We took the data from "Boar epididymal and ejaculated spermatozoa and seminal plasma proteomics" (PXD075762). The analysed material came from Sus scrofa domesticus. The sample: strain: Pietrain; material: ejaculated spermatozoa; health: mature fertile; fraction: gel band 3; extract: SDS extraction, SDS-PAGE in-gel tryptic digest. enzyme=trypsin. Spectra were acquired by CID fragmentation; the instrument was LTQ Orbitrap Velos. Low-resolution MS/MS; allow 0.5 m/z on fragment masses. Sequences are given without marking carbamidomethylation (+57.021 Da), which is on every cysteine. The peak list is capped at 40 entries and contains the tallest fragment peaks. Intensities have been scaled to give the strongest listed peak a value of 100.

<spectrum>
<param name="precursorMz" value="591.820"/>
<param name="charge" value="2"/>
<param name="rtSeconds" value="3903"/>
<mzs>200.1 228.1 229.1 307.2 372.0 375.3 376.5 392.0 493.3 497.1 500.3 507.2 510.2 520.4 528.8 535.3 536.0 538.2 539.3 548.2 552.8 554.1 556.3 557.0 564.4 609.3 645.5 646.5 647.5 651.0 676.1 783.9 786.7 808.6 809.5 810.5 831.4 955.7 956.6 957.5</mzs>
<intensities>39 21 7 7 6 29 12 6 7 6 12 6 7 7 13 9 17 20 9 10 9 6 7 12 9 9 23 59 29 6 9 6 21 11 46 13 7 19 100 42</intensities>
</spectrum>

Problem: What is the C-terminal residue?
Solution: R, arginine.

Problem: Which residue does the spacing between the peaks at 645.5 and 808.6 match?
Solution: It works out to 163.1, which fits tyrosine (Y) (residue mass 163.1).

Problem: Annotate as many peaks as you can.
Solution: {"y4": 548.2, "y5 +P": 645.5, "y6 +Y": 808.6, "y7 +F": 955.7, "b2 +NI": 228.1, "b3 +F": 375.3, "b4 +Y": 538.2, "b4-H2O": 520.4, "a2": 200.1, "a4": 510.2, "b4 isotope": 539.3}

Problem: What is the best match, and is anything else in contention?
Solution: NIFYPM[Oxidation]ILR
Estimated confidence: very high